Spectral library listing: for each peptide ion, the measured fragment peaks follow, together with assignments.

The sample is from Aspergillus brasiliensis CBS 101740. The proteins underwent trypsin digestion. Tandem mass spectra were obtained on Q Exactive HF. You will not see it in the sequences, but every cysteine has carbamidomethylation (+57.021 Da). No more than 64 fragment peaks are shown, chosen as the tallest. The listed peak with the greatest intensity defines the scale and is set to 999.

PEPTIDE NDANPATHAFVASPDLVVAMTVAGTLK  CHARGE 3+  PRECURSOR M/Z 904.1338
{990.563, 999} "y10"
{891.496, 927} "y9"
{213.087, 564} "internal-PD"
{1209.560, 504} "b12"
{820.462, 489} "y8"
{1138.531, 477} "b11"
{326.170, 434} "internal-PDL"
{1039.458, 420} "b10"
{1296.594, 420} "b13"
{1089.628, 316} "y11"
{1278.592, 302} "b13-H2O"
{689.417, 291} "y7"
{230.077, 287} "b2"
{418.265, 277} "y4"
{489.303, 269} "y5"
{1414.788, 266} "y14"
{300.119, 239} "internal-SPD"
{1090.646, 233}
{301.116, 221} "b3"
{425.237, 207} "internal-PDLV"
{1279.574, 155} "b13-NH3"
{385.203, 140}
{588.372, 135} "y6"
{520.231, 134} "b10(2+)"
{361.243, 126} "y3"
{415.156, 124} "b4"
{724.371, 121}
{413.200, 120} "internal-SPDL"
{648.798, 118} "b13(2+)"
{397.243, 117}
{302.569, 115}
{795.412, 113}
{860.914, 111} "b17(2+)"
{1508.680, 110} "b15"
{605.282, 109} "b12(2+)"
{569.768, 105} "b11(2+)"
{811.384, 97} "b16(2+)"
{298.176, 95}
{873.490, 94} "y9-H2O"
{892.349, 92}
{754.849, 88} "b15(2+)"
{260.198, 86} "y2"
{1280.594, 84}
{640.294, 82} "b13-NH3(2+)"
{371.153, 81} "internal-ASPD"
{1094.532, 81}
{1572.822, 75}
{1307.659, 75}
{583.306, 74}
{506.235, 74}
{201.123, 73} "y4-NH3(2+)"
{625.310, 72} "internal-PATHAF"
{512.269, 70}
{1509.658, 68}
{524.304, 66} "internal-PDLVV"
{864.400, 66}
{972.544, 65} "y10-H2O"
{1501.804, 64} "y15"
{1095.514, 62}
{909.448, 61}
{596.766, 61} "b12-NH3(2+)"
{1192.538, 61} "b12-NH3"
{1000.448, 60}
{570.362, 60} "y6-H2O"
Assignment confidence: 99%

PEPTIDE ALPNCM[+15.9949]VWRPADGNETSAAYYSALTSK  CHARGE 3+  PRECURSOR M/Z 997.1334
{932.471, 999} "y8"
{936.101, 879}
{1403.621, 747} "y25(2+) 13C"
{1161.567, 726} "y11"
{936.420, 725}
{1003.506, 722} "y9"
{335.192, 715} "y3"
{1001.972, 708} "y19(2+) 13C"
{769.402, 686} "y7"
{1144.538, 639} "b9"
{212.102, 631} "internal-PN"
{935.750, 587} "y25(3+)"
{1094.510, 579} "y20(2+)"
{372.132, 558} "internal-PNC"
{606.345, 544} "y6"
{937.393, 535}
{234.145, 532} "y2"
{1262.607, 509} "y12"
{1074.545, 486} "y10"
{1355.102, 415}
{772.319, 409}
{302.625, 408}
{960.416, 387}
{1562.714, 381} "y15"
{896.419, 380}
{1371.652, 375}
{1001.477, 348} "y19(2+)"
{893.369, 335}
{930.416, 312}
{448.275, 301} "y4"
{519.164, 273} "internal-PNCM[+15.9949]"
{1298.567, 263}
{618.237, 255} "internal-PNCM[+15.9949]V"
{1403.115, 249} "y25(2+)"
{1144.051, 246} "y21(2+)"
{914.428, 245} "y18-H2O(2+)"
{1297.580, 233} "y23(2+)"
{1186.089, 228}
{813.819, 224}
{924.407, 220}
{708.300, 217}
{712.789, 212}
{823.351, 205}
{1436.664, 198}
{708.788, 184}
{953.439, 181}
{225.250, 176}
{623.288, 172}
Assignment confidence: 99%